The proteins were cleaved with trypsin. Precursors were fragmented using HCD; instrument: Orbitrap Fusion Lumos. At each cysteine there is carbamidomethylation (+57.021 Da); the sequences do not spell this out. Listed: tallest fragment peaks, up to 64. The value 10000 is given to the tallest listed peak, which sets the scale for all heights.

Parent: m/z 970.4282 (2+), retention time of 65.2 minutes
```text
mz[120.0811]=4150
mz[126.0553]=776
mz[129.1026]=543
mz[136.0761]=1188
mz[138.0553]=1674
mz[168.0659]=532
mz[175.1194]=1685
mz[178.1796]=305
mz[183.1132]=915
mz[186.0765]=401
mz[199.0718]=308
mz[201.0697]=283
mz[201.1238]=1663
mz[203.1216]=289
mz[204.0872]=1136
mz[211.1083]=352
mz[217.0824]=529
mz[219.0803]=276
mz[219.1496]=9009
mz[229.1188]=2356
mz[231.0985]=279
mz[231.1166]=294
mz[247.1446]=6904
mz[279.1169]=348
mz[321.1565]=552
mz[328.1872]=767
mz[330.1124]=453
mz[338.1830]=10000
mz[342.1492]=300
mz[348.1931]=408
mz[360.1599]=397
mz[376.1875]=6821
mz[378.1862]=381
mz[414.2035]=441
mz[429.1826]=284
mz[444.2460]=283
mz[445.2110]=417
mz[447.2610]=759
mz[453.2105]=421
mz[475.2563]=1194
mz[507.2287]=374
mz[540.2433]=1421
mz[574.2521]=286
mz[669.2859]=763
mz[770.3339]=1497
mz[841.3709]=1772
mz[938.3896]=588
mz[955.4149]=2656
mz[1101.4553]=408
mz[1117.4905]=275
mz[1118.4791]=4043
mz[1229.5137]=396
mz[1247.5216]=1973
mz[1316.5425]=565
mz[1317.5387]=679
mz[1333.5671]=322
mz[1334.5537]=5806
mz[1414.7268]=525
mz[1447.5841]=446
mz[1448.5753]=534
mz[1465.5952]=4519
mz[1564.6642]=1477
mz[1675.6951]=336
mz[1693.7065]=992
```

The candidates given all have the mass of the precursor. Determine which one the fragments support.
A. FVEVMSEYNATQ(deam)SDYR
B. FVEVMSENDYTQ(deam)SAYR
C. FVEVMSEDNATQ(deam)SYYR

The answer is A. b and y ion matches: 17 for A, 11 for B and 11 for C.

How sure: 99%
Matched peaks: y1 (175.1194); y2 (338.1830); y3 (453.2105); y4 (540.2433); y5 (669.2859); y6 (770.3339); y7 (841.3709); y8 (955.4149); y9 (1118.4791); y10 (1247.5216); y11 (1334.5537); y12 (1465.5952); y13 (1564.6642); y14 (1693.7065); b2 (247.1446); b3 (376.1875); b4 (475.2563); y2-NH3 (321.1565); y8-NH3 (938.3896); y9-NH3 (1101.4553); y10-H2O (1229.5137); y11-H2O (1316.5425); y11-NH3 (1317.5387); y12-H2O (1447.5841); y12-NH3 (1448.5753); y14-H2O (1675.6951); a2 (219.1496); a3 (348.1931); a4 (447.2610); internal-SE-H2O (199.0718); internal-MS-H2O (201.0697); internal-VE-CO (201.1238); internal-VM-CO (203.1216); internal-VE-H2O (211.1083); internal-SE (217.0824); internal-MS (219.0803); internal-VE (229.1188); internal-TQ(deam) (231.0985); internal-VM (231.1166); internal-VEV (328.1872); internal-EVM-H2O (342.1492); internal-EVM (360.1599); Imm-F (120.0811); Imm-Y (136.0761)